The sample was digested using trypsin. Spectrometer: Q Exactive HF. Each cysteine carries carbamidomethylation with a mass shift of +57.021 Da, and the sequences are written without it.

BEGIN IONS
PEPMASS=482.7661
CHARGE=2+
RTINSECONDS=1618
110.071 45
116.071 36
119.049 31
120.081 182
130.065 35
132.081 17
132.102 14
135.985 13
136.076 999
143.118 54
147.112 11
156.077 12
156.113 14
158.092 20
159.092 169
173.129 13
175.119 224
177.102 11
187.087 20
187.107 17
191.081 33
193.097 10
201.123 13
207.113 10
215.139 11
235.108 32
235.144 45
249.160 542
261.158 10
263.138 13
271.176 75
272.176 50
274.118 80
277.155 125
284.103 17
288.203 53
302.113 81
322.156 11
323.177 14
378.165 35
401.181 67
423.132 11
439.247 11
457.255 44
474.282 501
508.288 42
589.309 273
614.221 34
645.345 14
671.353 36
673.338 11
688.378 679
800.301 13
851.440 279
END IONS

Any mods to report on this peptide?
No modification to report.

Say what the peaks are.
m/z 136.08: imm(Y)
m/z 158.09: y1-NH3
m/z 159.09: imm(W)
m/z 175.12: y1
m/z 235.14: internal-YV-CO
m/z 249.16: a2
m/z 263.14: internal-YV
m/z 271.18: y2-NH3
m/z 274.12: internal-DW-CO
m/z 277.16: b2
m/z 288.20: y2
m/z 302.11: internal-DW
m/z 378.17: internal-YVD
m/z 401.18: internal-VDW
m/z 457.26: y3-NH3
m/z 474.28: y3
m/z 589.31: y4
m/z 671.35: y5-NH3
m/z 688.38: y5
m/z 851.44: y6

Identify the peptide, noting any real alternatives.
1) LYVDWIR 99%

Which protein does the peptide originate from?
Myeloblastin (PRTN3, P24158), residues 238 to 244.